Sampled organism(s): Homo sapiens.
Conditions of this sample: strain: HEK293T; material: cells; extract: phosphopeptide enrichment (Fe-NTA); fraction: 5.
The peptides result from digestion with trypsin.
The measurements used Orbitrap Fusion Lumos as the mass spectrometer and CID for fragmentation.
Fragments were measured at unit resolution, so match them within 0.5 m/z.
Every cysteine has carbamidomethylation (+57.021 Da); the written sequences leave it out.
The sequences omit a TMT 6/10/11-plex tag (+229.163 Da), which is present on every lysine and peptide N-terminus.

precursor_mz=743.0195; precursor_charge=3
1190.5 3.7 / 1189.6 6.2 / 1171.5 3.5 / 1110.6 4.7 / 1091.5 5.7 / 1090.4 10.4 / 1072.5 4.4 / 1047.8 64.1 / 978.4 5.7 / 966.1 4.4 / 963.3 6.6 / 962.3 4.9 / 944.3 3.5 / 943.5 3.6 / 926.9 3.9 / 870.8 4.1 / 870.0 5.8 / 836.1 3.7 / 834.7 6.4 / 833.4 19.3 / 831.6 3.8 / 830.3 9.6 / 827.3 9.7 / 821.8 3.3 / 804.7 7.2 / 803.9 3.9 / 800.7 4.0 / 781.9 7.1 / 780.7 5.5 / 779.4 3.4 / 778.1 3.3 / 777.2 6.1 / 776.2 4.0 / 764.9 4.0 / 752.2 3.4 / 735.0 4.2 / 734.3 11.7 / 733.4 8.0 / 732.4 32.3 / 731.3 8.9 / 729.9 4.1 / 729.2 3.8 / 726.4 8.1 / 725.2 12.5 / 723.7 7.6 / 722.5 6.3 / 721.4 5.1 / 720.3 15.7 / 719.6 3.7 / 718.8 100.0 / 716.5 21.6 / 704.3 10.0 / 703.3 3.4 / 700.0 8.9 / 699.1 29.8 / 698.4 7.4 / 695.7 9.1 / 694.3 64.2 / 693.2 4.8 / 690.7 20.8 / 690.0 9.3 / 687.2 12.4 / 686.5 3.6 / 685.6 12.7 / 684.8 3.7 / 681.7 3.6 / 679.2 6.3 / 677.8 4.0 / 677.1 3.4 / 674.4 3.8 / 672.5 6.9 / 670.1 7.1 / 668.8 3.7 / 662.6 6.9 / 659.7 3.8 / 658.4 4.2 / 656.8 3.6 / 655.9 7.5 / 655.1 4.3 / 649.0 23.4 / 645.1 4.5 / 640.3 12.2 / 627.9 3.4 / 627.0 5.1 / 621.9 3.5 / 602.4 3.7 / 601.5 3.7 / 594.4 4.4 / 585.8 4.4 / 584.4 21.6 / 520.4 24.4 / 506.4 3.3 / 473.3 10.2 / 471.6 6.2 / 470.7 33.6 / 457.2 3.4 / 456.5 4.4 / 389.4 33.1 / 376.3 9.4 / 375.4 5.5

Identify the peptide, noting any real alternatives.
SPPEHYVQETPLMFS(ph)R
Match probability: 0.99

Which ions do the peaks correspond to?
830.3,y6
640.3,b4
389.4,b5 2+
470.7,b6 2+
520.4,b7 2+
584.4,b8 2+
649.0,b9 2+
732.4,y6-H3PO4
833.4,y7-H3PO4
1189.6,y10-H3PO4
1190.5,y10-H3PO4 13C

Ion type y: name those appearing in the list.
y6.

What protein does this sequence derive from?
Adenomatous polyposis coli protein (APC, P25054), residues 1371 to 1386.